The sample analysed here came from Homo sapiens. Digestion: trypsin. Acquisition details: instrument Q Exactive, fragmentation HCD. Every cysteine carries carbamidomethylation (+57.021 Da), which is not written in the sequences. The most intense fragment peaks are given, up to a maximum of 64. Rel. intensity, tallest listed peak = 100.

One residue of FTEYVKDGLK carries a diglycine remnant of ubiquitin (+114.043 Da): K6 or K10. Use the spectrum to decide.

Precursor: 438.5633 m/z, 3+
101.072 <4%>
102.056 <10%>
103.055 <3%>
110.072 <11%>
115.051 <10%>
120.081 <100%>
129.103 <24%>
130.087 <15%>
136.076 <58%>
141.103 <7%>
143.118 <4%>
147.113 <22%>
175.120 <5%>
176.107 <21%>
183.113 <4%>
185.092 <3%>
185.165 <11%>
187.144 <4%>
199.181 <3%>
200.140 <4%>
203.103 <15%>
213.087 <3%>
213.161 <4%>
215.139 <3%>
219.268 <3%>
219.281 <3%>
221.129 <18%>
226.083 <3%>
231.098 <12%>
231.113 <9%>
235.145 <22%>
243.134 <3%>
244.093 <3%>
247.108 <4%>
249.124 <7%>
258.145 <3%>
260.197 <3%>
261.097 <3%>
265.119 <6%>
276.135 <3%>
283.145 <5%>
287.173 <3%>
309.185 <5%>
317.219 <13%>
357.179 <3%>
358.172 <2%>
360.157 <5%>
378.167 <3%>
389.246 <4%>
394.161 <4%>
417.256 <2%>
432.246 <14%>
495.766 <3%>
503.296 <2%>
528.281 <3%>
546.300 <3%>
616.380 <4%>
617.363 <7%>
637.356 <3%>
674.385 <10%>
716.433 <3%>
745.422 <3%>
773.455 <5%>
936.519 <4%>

ion(s): y1 at 147.113, y3 at 317.219 and y4 at 432.246 | fits: K6 | does not fit: K10. The position is K6, as in FTEYVK[GG]DGLK.

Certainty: very high
Annotation: Imm-E at 102.056, Imm-F at 120.081, y1-H2O at 129.103, y1-NH3 at 130.087, Imm-Y at 136.076, y1 at 147.113, int TE-CO at 203.103, int TE-H2O at 213.087, a2 at 221.129, int TE at 231.098, b2-H2O at 231.113, b2 at 249.124, y2 at 260.197, y3 at 317.219, int K[GG]D at 358.172, b3-H2O at 360.157, b3 at 378.167, int TEY at 394.161, y4 at 432.246, int K[GG]DGL at 528.281, y5 at 674.385, y6 at 773.455, y7 at 936.519